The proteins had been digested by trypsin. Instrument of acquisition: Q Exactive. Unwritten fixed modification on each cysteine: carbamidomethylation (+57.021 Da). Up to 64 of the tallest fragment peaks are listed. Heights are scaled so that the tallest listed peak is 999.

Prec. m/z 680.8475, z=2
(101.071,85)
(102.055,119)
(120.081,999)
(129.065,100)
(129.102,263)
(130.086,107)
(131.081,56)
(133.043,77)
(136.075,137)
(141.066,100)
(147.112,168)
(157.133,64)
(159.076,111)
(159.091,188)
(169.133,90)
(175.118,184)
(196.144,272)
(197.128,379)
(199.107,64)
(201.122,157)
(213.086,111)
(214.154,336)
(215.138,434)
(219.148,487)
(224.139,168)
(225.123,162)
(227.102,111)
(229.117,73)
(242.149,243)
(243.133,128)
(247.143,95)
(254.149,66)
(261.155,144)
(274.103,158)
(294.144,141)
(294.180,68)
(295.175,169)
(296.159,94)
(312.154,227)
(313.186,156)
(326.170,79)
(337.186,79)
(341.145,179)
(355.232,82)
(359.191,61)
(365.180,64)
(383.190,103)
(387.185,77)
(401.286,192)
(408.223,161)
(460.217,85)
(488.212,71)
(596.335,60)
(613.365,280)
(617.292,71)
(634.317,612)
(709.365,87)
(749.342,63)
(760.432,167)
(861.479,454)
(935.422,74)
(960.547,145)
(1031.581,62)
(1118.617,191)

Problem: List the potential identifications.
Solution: QLALWDPENFK, probability 99%

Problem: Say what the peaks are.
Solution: 101.071: a1, 102.055: immonium E, 120.081: immonium F, 129.102: y1-H2O, 130.086: y1-NH3, 147.112: y1, 159.091: immonium W, 214.154: a2, 224.139: b2-H2O, 225.123: b2-NH3, 242.149: b2, 294.180: y2, 295.175: b3-H2O, 296.159: b3-NH3, 313.186: b3, 341.145: PEN internal, 408.223: y3, 488.212: PENF internal, 617.292: y5-NH3, 634.317: y5, 709.365: b6-H2O, 749.342: y6, 935.422: y7

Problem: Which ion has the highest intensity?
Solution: The peak at m/z 120.081 belongs to immonium F, i.e. the immonium ion of phenylalanine.

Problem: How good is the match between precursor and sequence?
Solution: The mass error is -1.4 ppm, as the calculated m/z is 680.8484.

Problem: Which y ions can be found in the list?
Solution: y1, y2, y3, y5, y6 and y7.

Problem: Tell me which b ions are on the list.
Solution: b2 and b3.